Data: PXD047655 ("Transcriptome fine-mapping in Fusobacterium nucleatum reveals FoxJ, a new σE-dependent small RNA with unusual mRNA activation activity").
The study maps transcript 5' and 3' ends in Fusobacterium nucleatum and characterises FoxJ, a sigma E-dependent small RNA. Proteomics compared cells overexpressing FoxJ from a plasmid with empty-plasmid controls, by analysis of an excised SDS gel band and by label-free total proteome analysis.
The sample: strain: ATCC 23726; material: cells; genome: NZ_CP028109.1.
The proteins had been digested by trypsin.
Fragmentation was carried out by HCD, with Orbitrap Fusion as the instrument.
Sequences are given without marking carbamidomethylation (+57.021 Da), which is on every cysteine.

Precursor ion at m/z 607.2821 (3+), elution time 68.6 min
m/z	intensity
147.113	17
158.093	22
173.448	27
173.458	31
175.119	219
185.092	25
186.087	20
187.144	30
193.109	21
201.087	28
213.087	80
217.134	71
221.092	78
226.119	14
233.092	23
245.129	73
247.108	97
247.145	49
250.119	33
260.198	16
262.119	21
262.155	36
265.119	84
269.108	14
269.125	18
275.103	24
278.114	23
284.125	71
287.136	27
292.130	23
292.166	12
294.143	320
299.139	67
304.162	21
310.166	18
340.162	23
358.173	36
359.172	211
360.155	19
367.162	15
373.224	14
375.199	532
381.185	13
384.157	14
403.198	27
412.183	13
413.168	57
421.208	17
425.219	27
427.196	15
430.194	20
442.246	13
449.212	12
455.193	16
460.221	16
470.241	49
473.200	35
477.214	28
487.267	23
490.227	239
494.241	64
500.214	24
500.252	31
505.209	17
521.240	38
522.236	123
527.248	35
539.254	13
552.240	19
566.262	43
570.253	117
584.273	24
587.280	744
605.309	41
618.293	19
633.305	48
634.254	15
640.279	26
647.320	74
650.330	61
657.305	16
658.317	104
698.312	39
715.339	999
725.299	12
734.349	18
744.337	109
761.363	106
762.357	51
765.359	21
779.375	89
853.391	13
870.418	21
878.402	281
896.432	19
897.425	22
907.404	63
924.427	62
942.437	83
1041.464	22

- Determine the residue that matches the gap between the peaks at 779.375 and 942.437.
  Subtraction gives 163.062, which matches the residue mass of tyrosine (Y) (163.063).

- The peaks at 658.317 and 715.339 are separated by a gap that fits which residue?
  gap=57.022; residue=glycine (G); residue mass=57.021

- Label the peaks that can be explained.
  {"175.119": "y1+ +R", "304.162": "y2+ +E", "375.199": "y3+ +A", "490.227": "y4+ +D", "587.280": "y5+ +P", "294.143": "y5++", "658.317": "y6+ +A", "715.339": "y7+ +G", "358.173": "y7++", "878.402": "y8+ +Y", "1041.464": "y9+ +Y", "521.240": "y9++", "421.208": "b3+ +EYK", "779.375": "b6+ +PFN", "942.437": "b7+ +Y", "158.093": "y1-NH3+", "287.136": "y2-NH3+", "473.200": "y4-NH3+", "570.253": "y5-NH3+", "698.312": "y7-NH3+", "275.103": "b2-H2O+", "403.198": "b3-H2O+", "500.252": "b4-H2O+", "647.320": "b5-H2O+", "761.363": "b6-H2O+", "381.185": "b6-H2O++", "924.427": "b7-H2O+", "265.119": "a2+", "185.092": "internal PD-CO", "201.087": "internal AE", "213.087": "internal PD", "217.134": "internal PF-CO", "221.092": "internal YG", "226.119": "internal GAP", "245.129": "internal PF", "250.119": "internal NY-CO", "262.119": "internal FN", "278.114": "internal NY", "284.125": "internal APD", "292.130": "internal YGA", "292.166": "internal YK", "359.172": "internal PFN", "373.224": "internal KPF", "384.157": "internal YYG", "413.168": "internal PDAE", "455.193": "internal YYGA", "487.267": "internal KPFN", "522.236": "internal PFNY"}

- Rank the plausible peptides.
  EYKPFNYYGAPDAER, high

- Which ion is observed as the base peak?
  Assignment for m/z 715.339: y7+, i.e. the last 7 residues (GAPDAER), charge 1+.